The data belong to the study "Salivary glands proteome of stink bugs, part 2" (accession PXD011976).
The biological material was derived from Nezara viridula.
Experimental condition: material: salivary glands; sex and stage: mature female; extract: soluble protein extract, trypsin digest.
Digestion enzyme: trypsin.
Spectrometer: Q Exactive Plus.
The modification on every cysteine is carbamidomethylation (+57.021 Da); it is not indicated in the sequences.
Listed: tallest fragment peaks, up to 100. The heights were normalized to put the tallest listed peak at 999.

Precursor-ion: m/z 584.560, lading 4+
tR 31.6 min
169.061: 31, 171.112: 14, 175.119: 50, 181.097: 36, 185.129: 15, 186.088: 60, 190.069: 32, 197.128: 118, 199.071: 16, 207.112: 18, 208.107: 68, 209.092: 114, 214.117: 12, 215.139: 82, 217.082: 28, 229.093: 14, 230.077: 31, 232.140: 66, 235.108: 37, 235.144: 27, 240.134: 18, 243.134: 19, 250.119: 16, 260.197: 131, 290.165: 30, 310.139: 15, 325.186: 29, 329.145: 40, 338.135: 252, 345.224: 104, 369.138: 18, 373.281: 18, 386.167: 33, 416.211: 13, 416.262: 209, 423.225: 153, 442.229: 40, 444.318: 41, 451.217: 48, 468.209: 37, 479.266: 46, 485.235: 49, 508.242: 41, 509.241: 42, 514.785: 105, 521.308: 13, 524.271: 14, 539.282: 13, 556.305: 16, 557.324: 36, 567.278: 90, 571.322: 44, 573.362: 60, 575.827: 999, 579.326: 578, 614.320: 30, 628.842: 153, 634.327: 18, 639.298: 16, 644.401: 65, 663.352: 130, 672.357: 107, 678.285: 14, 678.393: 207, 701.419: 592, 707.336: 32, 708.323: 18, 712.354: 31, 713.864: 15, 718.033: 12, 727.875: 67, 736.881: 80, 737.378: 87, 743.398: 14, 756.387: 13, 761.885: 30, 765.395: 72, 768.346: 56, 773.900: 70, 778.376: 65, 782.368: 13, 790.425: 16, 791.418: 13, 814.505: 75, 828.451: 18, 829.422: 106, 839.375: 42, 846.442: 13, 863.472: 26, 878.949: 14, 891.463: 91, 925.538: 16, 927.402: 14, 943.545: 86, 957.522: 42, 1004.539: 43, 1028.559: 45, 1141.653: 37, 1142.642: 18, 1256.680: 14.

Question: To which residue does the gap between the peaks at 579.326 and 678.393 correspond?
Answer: The difference is 99.067, which corresponds to valine (V), residue mass 99.068.

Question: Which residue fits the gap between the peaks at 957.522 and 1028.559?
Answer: Spacing 71.037 -> alanine (A), residue mass 71.037.

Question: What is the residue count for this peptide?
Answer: Residues: 22.

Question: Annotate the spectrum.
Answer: y1 +R = 175.119, y2 +G = 232.140, y3 +L = 345.224, y4 +A = 416.262, y5 +Y = 579.326, y5^2 = 290.165, y6 +V = 678.393, y8 +GQ = 863.472, b2 +VA = 171.112, b7 = 743.398, b9 +TI = 957.522, b9^2 = 479.266, b10 +A = 1028.559, b10^2 = 514.785, b11 +L = 1141.653, b11^2 = 571.322, b12 +D = 1256.680, b12^2 = 628.842, b13^2 +S = 672.357, b14^2 +E = 736.881, b15^2 +G = 765.395, b16^2 +Q = 829.422, b17^2 +V = 878.949, y8-NH3 = 846.442, y14-H2O^2 = 737.378, b13-H2O^2 = 663.352, b14-H2O^2 = 727.875, b15-H2O^2 = 756.387

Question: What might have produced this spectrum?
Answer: VAIGQHHTIALDSEGQVYALGR (very strong)

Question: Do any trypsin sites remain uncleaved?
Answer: The peptide contains none.

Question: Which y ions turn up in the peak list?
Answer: y1, y2, y3, y4, y5, y6 and y8.

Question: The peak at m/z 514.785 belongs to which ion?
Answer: The peak at m/z 514.785 comes from b10^2, that is, the first 10 residues (VAIGQHHTIA), charge 2+.

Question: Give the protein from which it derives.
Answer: RCC1-like domain-containing protein (NEZAVI_LOCUS6676, A0A9P0H7A1), residues 298 to 319.